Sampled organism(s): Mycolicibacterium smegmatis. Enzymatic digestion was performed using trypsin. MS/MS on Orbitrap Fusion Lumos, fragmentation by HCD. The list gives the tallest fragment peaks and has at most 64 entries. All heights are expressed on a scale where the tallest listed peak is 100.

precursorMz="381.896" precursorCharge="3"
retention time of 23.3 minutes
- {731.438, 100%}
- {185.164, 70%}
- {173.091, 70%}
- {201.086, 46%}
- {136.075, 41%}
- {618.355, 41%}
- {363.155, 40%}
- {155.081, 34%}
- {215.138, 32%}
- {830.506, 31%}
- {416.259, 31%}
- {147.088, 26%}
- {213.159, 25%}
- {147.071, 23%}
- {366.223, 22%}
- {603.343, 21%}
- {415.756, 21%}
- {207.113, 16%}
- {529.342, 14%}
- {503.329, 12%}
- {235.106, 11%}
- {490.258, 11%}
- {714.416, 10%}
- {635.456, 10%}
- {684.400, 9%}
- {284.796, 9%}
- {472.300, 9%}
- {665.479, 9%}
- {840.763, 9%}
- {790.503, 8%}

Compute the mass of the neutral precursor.
1142.666 Da = 3 × (m/z − 1.00728).

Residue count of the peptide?
The peptide is 10 residues long.

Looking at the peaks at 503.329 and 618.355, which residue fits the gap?
The spacing comes out at 115.026. That corresponds to aspartate (D), residue mass 115.027.

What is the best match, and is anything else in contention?
AEIVLDRVTK
Chance of being right: 99%

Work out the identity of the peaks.
y6: 731.438
int. IV-CO: 185.164
a2: 173.091
b2: 201.086
y5: 618.355
y7: 830.506
int. IV: 213.159
y6^2: 366.223
y7^2: 415.756
y4: 503.329
y6-NH3: 714.416
y8^2: 472.300

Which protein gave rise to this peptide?
Trehalose import ATP-binding protein SugC (sugC, I7FJ82), residues 2 to 11.

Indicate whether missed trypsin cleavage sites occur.
It contains 1, located after R7.

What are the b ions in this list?
b2.